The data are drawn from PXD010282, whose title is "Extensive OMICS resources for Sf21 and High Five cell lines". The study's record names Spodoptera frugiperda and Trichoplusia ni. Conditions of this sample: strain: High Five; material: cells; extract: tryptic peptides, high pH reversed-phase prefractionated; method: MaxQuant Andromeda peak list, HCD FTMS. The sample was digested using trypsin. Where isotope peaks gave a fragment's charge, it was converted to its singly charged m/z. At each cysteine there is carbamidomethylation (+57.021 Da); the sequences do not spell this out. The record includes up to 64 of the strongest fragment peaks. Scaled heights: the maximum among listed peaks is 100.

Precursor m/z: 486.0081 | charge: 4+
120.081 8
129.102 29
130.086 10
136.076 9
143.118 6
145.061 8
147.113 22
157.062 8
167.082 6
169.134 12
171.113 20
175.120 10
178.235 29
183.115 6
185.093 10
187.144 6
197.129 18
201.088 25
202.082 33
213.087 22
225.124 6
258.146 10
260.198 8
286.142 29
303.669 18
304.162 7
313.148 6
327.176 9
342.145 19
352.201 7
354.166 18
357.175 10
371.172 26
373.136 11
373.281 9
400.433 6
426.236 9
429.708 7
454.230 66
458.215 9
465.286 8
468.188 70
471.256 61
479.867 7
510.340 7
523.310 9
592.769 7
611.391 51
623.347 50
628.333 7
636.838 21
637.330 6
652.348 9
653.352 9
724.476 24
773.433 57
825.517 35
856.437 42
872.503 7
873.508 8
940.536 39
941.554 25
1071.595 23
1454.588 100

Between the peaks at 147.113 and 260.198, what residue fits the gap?
For a gap of 113.085, the match is leucine or isoleucine (L/I), with residue mass 113.084.

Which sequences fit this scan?
KLDNPTSNMDTLTHLLK, very strong, 99%

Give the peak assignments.
147.113 -> y1, 260.198 -> y2, 373.281 -> y3, 187.144 -> y3^2, 510.340 -> y4, 611.391 -> y5, 724.476 -> y6, 825.517 -> y7, 940.536 -> y8, 1071.595 -> y9, 636.838 -> y11^2, 471.256 -> b4, 129.102 -> y1-H2O, 130.086 -> y1-NH3, 628.333 -> y11-NH3^2, 454.230 -> b4-NH3, 286.142 -> int(PTS), 352.201 -> int(LTH)

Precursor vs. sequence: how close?
We calculate m/z 486.0082, so the error is -0.2 ppm.